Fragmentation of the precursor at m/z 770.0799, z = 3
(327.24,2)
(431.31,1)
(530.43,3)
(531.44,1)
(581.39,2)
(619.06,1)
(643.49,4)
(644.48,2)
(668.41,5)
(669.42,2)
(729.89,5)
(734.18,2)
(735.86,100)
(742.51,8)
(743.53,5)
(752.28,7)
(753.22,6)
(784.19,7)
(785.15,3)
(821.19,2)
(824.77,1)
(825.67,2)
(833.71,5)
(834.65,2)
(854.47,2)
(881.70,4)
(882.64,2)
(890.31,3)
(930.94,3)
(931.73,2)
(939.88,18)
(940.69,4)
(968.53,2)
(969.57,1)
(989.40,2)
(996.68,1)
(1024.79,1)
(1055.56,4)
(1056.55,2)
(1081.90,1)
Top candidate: GPYLVIVPLSTLSNWSSEFAK
Match probability: 99%
Runners-up: n/a
Modified residues: none
Calculated monoisotopic mass: 2307.2151 Da
Intensity explained: 77%
From protein: Transcription regulatory protein SNF2 (SNF2, P22082)
Protein positions: 817-837
Protein's organism: Saccharomyces cerevisiae
Precursor neutral mass: 2307.218 Da
Ion assignments: b4 431.31, b5 530.43, b5 M+1 531.44, y5 581.39, b6 643.49, b6 M+1 644.48, y6 668.41, y6 M+1 669.42, y13^2 735.86, b7 742.51, b7 M+1 743.53, y14^2 784.19, b15^2 821.19, y15^2 833.71, y7 854.47, y16^2 890.31, y17^2 939.88, y8 968.53, y8 M+1 969.57, y9 1055.56, y9 M+1 1056.55

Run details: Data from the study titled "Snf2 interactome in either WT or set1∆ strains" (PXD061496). Taxonomy: Saccharomyces cerevisiae. Sample details: material: Snf2-GFP affinity purification; extract: GFP nanobody pull-down, in-gel trypsin digest. For digestion, trypsin was used. These spectra were measured on Orbitrap Fusion. Fragment masses are of low resolution, good to about 0.5 m/z.